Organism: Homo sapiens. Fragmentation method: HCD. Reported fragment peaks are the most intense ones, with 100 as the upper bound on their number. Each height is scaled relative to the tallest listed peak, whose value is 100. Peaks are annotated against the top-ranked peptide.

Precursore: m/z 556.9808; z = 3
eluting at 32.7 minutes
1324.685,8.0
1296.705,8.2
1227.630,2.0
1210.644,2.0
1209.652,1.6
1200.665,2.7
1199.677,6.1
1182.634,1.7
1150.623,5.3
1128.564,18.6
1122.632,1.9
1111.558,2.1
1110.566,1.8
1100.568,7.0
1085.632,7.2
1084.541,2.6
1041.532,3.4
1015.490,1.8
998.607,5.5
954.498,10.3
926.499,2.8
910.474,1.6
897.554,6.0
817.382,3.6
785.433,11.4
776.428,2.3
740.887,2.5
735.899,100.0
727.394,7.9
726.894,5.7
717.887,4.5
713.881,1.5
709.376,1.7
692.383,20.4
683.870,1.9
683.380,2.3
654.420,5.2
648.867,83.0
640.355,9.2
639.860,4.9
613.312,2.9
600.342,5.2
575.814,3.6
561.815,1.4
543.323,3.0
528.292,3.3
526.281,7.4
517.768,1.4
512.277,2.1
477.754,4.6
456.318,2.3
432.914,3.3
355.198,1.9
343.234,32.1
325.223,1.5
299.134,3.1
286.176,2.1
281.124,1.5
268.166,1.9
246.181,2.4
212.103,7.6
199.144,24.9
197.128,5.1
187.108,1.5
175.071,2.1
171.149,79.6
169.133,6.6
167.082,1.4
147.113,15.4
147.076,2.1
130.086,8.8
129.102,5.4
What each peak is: 147.113 -> y1 +K | 246.181 -> y2 +V | 343.234 -> y3 +P | 456.318 -> y4 +L | 654.420 -> y6 +PT | 897.554 -> y8 +SR | 998.607 -> y9 +T | 1085.632 -> y10 +S | 543.323 -> y10(2+) | 1199.677 -> y11 +N | 600.342 -> y11(2+) | 648.867 -> y12(2+) +P | 692.383 -> y13(2+) +S | 735.899 -> y14(2+) +S | 785.433 -> y15(2+) +V | 199.144 -> b2 +VV | 286.176 -> b3 +S | 129.102 -> y1-18 | 130.086 -> y1-17 | 325.223 -> y3-18 | 639.860 -> y12-18(2+) | 640.355 -> y12-17(2+) | 683.380 -> y13-18(2+) | 683.870 -> y13-17(2+) | 726.894 -> y14-18(2+) | 776.428 -> y15-18(2+) | 268.166 -> b3-18 | 355.198 -> b4-18 | 171.149 -> a2 | 147.076 -> internal-SS-28 | 169.133 -> internal-PV-28 | 175.071 -> internal-SS | 187.108 -> internal-VS | 197.128 -> internal-PV | 212.103 -> internal-PN | 281.124 -> internal-SPN-18 | 299.134 -> internal-SPN | 727.394 -> y14-18(2+) 13C
Best match: VVSSPNSTSRPTLPVK (prob. 0.99)
Elemental formula: C72H125N21O24
Calculated monoisotopic mass: 1667.9206 Da
Bond coverage: 13 of 15
Protein match: SUZ RNA-binding domain-containing (SZRD1, Q7Z422)
Position in protein: 71-86
Taxon: Homo sapiens
Precursor neutral mass: 1667.921 Da